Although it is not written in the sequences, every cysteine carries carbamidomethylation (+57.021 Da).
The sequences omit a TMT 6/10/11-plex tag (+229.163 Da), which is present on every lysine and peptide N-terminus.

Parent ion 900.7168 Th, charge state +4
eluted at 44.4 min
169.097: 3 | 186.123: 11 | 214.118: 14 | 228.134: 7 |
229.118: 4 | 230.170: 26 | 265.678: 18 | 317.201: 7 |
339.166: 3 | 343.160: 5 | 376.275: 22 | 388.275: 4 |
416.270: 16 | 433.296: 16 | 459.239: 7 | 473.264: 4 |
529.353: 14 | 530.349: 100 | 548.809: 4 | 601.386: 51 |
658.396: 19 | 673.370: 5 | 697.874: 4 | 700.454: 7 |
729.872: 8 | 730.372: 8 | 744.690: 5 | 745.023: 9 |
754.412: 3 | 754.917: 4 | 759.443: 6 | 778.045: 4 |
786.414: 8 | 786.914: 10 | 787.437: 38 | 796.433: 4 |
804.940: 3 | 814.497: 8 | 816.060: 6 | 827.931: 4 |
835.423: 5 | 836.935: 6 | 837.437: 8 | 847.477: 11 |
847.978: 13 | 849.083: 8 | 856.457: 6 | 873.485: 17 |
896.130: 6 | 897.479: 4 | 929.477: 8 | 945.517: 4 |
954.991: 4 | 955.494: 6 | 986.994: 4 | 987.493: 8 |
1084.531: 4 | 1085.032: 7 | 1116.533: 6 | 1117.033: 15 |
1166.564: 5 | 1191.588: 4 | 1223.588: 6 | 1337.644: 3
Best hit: NHKEEM[Oxidation]SQLTGQN[Deamidated]SGDVNVEINVAPGK [0.90]
Elemental formula: C143[13C]12H254N39[15N]3O53S
Precursor mass error: -3.5 ppm
Explained intensity: 64%
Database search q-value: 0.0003
Source protein: Keratin, type I cytoskeletal 9 (KRT9, P35527)
Organism: Homo sapiens
Measured neutral mass: 3598.838 Da
Annotation:
169.097: 3 <internal AP> | 186.123: 11 <internal VN-CO> | 214.118: 14 <internal VN> | 228.134: 7 <internal IN> |
229.118: 4 <internal VE> | 230.170: 26 <whole tag> | 265.678: 18 <y3²⁺> | 317.201: 7 <none> |
339.166: 3 <none> | 343.160: 5 <internal NVE> | 376.275: 22 <y1> | 388.275: 4 <none> |
416.270: 16 <y2-NH3> | 433.296: 16 <y2> | 459.239: 7 <none> | 473.264: 4 <none> |
529.353: 14 <none> | 530.349: 100 <y3> | 548.809: 4 <b5²⁺> | 601.386: 51 <y4> |
658.396: 19 <none> | 673.370: 5 <none> | 697.874: 4 <none> | 700.454: 7 <y5> |
729.872: 8 <b8²⁺> | 730.372: 8 <b8²⁺+i> | 744.690: 5 <b16³⁺> | 745.023: 9 <b16³⁺+i> |
754.412: 3 <none> | 754.917: 4 <none> | 759.443: 6 <none> | 778.045: 4 <none> |
786.414: 8 <b9²⁺> | 786.914: 10 <b9²⁺+i> | 787.437: 38 <none> | 796.433: 4 <none> |
804.940: 3 <none> | 814.497: 8 <y6> | 816.060: 6 <none> | 827.931: 4 <b10-H2O²⁺> |
835.423: 5 <none> | 836.935: 6 <b10²⁺> | 837.437: 8 <b10²⁺+i> | 847.477: 11 <none> |
847.978: 13 <none> | 849.083: 8 <none> | 856.457: 6 <none> | 873.485: 17 <none> |
896.130: 6 <none> | 897.479: 4 <none> | 929.477: 8 <b12²⁺> | 945.517: 4 <none> |
954.991: 4 <none> | 955.494: 6 <y17-H2O²⁺> | 986.994: 4 <b13²⁺> | 987.493: 8 <b13²⁺+i> |
1084.531: 4 <none> | 1085.032: 7 <none> | 1116.533: 6 <b16²⁺> | 1117.033: 15 <b16²⁺+i> |
1166.564: 5 <none> | 1191.588: 4 <none> | 1223.588: 6 <none> | 1337.644: 3 <none>

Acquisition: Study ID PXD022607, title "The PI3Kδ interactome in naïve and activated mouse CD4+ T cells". The specimen is from Mus musculus. Conditions of this sample: material: CD4+ T cell blasts; extract: streptavidin affinity purification; mixed: p110δ-AviTag vs control pull-down, unstimulated vs TCR-stimulated. The proteins had been digested by trypsin. Acquisition: HCD on Q Exactive Plus.